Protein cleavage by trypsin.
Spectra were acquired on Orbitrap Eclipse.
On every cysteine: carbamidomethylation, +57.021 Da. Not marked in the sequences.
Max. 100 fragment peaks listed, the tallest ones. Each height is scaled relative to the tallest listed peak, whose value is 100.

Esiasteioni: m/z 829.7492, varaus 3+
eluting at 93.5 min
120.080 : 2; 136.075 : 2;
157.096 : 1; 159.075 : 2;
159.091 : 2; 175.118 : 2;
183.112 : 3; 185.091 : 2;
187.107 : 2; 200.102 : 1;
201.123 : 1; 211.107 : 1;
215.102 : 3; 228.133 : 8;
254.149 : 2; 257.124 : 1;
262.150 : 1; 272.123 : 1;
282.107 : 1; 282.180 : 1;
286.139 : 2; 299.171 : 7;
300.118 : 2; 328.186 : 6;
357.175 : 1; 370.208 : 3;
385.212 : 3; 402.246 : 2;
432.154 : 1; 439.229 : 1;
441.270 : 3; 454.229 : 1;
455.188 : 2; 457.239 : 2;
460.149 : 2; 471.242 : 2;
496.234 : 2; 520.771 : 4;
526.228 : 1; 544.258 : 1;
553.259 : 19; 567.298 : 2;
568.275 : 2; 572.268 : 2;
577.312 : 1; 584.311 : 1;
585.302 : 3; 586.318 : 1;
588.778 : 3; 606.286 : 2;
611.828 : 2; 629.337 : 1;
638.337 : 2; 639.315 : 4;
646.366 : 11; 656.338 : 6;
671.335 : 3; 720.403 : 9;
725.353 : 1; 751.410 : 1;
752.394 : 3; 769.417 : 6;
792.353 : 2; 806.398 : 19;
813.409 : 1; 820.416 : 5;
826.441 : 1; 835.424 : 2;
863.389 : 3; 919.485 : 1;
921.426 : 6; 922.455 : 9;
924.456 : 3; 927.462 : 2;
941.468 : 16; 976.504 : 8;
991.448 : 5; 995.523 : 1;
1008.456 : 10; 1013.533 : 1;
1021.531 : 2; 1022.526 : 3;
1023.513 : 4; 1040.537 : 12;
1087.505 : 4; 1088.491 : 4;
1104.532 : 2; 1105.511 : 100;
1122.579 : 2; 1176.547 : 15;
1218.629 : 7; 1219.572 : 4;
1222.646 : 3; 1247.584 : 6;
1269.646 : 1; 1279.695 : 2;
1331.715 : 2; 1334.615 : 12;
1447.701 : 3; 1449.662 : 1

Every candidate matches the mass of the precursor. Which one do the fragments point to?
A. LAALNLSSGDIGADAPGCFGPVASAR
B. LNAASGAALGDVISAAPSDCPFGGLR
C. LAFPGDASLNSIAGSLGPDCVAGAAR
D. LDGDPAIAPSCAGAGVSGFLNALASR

Candidate B, LNAASGAALGDVISAAPSDCPFGGLR. Matches among the b and y ions: 1 for A, 23 for B, 1 for C and 4 for D.

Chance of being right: 99%
Assigned peaks:
y10 1105.511
y10++ 553.259
y7 806.398
b11 941.468
y11 1176.547
y13 1334.615
b12 1040.537
y6 646.366
y9 1008.456
b2 228.133
b3 299.171
y12 1247.584
int DVI 328.186
y8 921.426
b8 656.338
b9 769.417
b12-NH3 1023.513
y10-NH3 1088.491
y10-H2O 1087.505
b8-NH3 639.315
b4 370.208
int IS-H2O 183.112
int DV 215.102
y11++ 588.778
b7 585.302
b9-NH3 752.394
b14-H2O 1222.646
y14 1447.701
b12-H2O 1022.526
imm(F) 120.080
b5 457.239
int PSDC 460.149
y4 402.246
int AS 159.075
b7-NH3 568.275
y1 175.118
int LGD 286.139
int PS 185.091
int DV-CO 187.107
int PSD 300.118
b5-H2O 439.229
int GAA 200.102
b10 826.441
y10-H2O++ 544.258
y6-NH3 629.337
int GDV 272.123
int IS 201.123
int PS-CO 157.096
b9-H2O 751.410
int PSD-H2O 282.107
b2-NH3 211.107
int ALGD 357.175
int NAA 257.124
Probable second peptide in the scan: DLRDEYAQIDFTVSDPVVSYR (3+), giving y6 720.403, b6 792.353, b7 863.389, b8 991.448, y9 1021.531, b9 1104.532, y10 1122.579, y11 1269.646